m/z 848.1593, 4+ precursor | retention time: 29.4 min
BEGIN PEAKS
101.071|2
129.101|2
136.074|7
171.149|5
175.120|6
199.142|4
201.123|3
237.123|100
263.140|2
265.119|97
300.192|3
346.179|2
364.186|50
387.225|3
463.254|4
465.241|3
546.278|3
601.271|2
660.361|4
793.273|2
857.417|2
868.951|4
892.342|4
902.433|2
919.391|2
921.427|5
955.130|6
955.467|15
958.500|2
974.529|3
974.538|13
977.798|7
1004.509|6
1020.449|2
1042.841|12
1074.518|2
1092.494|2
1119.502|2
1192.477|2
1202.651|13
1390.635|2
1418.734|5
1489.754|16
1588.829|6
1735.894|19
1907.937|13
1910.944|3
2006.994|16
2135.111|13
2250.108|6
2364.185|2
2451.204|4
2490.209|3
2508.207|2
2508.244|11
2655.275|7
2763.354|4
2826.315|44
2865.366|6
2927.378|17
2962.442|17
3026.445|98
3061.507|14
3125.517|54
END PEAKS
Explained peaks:
ion	m/z
y1	175.120
y6	660.361
y9	974.538
y11	1202.651
y13	1418.734
y14	1489.754
y15	1588.829
y16	1735.894
y18	1907.937
y19	2006.994
y20	2135.111
y21	2250.108
y22	2364.185
y23	2451.204
y24	2508.244
y25	2655.275
y27	2826.315
y28	2927.378
y29	3026.445
y30	3125.517
b2	265.119
b3	364.186
b4	463.254
y5-NH3	546.278
y24-H2O	2490.209
y29-CH4SO	2962.442
y30-CH4SO	3061.507
b3-H2O	346.179
b9-H2O	921.427
a2	237.123
internal VV-CO	171.149
internal VV	199.142
internal VT	201.123
internal YV	263.140
internal VVT	300.192
immonium Y	136.074
Ranked matches: {"TYVVTGNM[+15.9949]GSNDKVGDFVATDLDTGRPSTTVR": "firm"}
Formula: C142H229N41O53S; Monoisotopic mass: 3388.6205 Da; Error: -3.7 ppm; Explained intensity: 87%; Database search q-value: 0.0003; Residues whose order the peaks leave open: T1-Y2, G6-N7, G15-D16, T20-D21, L22-D23, T24-R26, P27-V31

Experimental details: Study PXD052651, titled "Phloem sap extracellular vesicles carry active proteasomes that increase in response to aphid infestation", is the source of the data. The sample originates from Cucumis melo var. momordica. Sample details: material: phloem sap extracellular vesicles. Proteolysis was carried out with trypsin. Note that the instrument was TripleTOF 5600.